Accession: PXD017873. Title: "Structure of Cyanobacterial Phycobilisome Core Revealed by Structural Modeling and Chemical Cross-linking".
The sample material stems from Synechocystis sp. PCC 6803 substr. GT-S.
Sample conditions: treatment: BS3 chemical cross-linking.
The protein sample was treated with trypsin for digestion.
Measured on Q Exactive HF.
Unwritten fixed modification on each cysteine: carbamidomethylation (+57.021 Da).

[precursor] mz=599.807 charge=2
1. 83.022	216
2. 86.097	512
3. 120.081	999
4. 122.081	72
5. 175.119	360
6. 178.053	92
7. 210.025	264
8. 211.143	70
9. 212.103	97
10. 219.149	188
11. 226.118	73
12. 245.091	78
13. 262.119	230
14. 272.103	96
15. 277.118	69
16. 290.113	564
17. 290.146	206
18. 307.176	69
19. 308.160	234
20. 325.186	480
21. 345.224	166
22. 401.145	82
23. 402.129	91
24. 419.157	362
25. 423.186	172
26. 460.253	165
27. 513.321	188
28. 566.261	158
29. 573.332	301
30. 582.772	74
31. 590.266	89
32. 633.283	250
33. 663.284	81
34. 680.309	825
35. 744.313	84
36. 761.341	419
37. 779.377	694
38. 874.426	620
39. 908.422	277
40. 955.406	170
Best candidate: NPLIQVEDDR
Posterior probability: 99%
PTMs: none | Formula: C50H83N15O19 | Monoisotopic mass: 1197.5990 Da | Bonds covered: 6 of 9 | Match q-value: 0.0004 | Protein match: Glycogen phosphorylase (glgP, P73511) | Protein's organism: Synechocystis sp. | Precursor neutral mass: 1197.599 Da | Order not shown by the fragments: N1-P2, V6-D8
Identified fragments: 86.097: immonium L/I, 175.119: y1, 212.103: b2, 290.146: y2, 307.176: b3-18, 308.160: b3-17, 325.186: b3, 633.283: y5, 744.313: y6-17, 761.341: y6, 874.426: y7